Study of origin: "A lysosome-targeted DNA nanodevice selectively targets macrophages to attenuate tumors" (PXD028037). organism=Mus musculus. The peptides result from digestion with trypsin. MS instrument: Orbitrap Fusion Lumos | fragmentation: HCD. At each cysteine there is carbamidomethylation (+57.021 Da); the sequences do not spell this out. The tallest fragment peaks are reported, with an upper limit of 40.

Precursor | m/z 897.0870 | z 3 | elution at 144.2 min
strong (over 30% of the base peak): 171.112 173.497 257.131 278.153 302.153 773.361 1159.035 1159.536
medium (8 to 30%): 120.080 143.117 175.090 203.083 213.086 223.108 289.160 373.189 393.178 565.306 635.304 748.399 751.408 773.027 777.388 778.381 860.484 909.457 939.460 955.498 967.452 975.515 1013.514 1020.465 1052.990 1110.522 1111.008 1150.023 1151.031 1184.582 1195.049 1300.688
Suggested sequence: VAMAPDGNGGLYCALADHQILEDMK 0.90
Modifications: only the fixed ones
Formula: C114H181N31O38S3
Calculated mass: 2688.2346 Da
Bond coverage: 10 of 24
From protein: UDP-N-acetylhexosamine pyrophosphorylase-like protein 1 (Uap1l1, Q3TW96)
Position in protein: 219-243
Protein's organism: Mus musculus
Neutral mass: 2688.239 Da
Fragment annotation: 278.153 is y2, 393.178 is y3, 635.304 is y5, 748.399 is y6, 1013.514 is y8, 967.452 is y17(2+), 1052.990 is y19(2+), 1159.035 is y21(2+), 171.112 is b2, 302.153 is b3, 373.189 is b4, 1150.023 is y21-H2O(2+), 143.117 is a2, 1159.536 is y21(2+) isotope